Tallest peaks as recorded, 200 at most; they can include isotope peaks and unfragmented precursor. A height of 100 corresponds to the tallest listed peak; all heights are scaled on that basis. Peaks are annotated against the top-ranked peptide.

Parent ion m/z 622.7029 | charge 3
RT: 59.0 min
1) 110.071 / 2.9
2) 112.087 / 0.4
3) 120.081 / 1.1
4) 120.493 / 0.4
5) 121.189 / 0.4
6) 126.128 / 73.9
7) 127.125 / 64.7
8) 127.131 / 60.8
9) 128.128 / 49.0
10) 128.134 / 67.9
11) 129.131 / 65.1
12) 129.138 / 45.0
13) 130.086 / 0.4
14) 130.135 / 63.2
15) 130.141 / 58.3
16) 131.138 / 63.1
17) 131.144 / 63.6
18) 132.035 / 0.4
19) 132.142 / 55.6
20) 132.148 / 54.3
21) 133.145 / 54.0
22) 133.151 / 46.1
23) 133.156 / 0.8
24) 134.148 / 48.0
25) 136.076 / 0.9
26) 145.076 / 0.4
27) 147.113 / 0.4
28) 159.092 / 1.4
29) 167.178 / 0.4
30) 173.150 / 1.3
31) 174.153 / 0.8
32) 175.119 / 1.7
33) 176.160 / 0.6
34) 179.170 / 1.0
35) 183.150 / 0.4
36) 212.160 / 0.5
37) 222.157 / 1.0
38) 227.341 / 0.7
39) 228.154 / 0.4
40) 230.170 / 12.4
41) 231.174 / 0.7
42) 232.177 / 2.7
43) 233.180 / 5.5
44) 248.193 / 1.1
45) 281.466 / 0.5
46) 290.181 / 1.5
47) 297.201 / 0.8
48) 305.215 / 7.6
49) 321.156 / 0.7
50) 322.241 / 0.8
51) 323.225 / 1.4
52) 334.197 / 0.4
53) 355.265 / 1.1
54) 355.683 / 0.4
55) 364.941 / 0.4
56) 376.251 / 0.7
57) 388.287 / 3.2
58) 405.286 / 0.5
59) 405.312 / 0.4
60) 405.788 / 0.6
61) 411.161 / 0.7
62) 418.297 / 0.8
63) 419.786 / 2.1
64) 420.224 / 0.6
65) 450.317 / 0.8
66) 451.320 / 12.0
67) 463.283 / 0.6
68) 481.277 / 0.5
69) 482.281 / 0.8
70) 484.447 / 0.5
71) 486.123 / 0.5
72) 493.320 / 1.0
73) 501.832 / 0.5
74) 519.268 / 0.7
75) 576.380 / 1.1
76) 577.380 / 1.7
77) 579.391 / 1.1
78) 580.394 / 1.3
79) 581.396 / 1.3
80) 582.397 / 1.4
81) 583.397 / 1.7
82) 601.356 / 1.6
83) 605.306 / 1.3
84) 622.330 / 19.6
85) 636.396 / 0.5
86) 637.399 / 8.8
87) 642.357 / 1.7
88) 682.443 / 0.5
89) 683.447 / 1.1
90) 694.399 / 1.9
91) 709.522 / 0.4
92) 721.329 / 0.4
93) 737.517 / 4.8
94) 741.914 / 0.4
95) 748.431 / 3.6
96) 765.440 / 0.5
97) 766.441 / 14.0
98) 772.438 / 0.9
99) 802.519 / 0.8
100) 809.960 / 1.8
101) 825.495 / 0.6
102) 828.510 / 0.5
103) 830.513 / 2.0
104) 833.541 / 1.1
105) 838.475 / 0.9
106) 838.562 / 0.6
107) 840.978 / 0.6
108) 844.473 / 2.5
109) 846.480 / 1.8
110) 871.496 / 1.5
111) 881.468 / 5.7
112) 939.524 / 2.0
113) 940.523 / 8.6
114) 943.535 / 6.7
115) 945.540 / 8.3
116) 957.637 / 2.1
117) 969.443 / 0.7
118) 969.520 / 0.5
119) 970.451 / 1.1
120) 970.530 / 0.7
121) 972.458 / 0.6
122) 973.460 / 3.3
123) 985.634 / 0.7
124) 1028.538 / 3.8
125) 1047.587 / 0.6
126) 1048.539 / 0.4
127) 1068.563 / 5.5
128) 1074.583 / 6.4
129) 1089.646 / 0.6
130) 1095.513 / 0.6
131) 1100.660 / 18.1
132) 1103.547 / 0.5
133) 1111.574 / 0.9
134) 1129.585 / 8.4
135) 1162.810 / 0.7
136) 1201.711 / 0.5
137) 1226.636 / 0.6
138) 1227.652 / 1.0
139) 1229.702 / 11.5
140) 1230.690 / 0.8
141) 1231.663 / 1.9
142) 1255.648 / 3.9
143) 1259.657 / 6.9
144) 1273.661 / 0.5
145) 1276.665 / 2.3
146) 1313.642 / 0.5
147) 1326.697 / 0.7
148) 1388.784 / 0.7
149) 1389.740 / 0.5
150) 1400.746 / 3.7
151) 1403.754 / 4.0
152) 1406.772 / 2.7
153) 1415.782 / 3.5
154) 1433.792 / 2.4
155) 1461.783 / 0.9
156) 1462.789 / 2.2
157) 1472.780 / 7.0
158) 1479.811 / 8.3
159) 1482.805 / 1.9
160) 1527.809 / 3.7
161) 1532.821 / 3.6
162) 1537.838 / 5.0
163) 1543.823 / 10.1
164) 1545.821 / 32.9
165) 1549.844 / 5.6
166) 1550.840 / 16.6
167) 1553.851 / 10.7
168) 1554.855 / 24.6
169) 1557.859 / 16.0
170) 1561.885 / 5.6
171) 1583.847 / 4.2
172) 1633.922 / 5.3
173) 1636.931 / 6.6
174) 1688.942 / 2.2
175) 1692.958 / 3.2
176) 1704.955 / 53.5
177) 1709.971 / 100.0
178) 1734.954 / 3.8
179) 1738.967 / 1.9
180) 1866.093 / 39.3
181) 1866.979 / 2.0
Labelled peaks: y1+ at 451.320, y2+ at 637.399, y3+ at 766.441, y4+ at 881.468, y5+ at 1028.538, y6+ at 1129.585, b1+ at 737.517, b2+ at 838.562, b2++ at 419.786, b3+ at 985.634, b3++ at 493.320, b4+ at 1100.660, b5+ at 1229.702, b6+ at 1415.782, y3-H2O+ at 748.431, y6-H2O+ at 1111.574, a1+ at 709.522, a3+ at 957.637, a5+ at 1201.711, precursor+ at 1866.093, Imm-F at 120.081, Imm-W at 159.092, tag ion at 305.215, reporter ion at 126.128, reporter ion at 127.125, reporter ion at 127.131, reporter ion at 128.128, reporter ion at 128.134, reporter ion at 129.131, reporter ion at 129.138, reporter ion at 130.135, reporter ion at 130.141, reporter ion at 131.138, reporter ion at 131.144, reporter ion at 132.142, reporter ion at 132.148, reporter ion at 133.145, reporter ion at 133.151, reporter ion at 133.156, reporter ion at 134.148
Proposed sequence: [TMTpro]-K[TMTpro]TFDEWK[TMTpro]
Confidence in the match: high
Could also be: n/a
Modified residues: a TMTpro tag on the N-terminus, a TMTpro tag on K1 and a TMTpro tag on K7; Molecular formula: C69[13C]21H139N13[15N]6O22; Theoretical neutral mass: 1865.0869 Da; Share of listed intensity explained: 67%; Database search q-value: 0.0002; Protein: Dynamin-like GTPase OPA1, mitochondrial (Opa1, Q2TA68); Position in protein: 117-123; Protein's organism: Rattus norvegicus

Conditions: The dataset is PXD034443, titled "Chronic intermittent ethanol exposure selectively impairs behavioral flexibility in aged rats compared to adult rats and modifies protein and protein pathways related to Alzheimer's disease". The origin of the sample is Rattus norvegicus. Conditions of this sample: material: hippocampus; time: young adult (8 weeks old at start); tmt mix: ethanol gavage and water gavage rats; fraction: 12. Enzyme used for proteolysis: trypsin. Acquisition instrument: Q Exactive HF.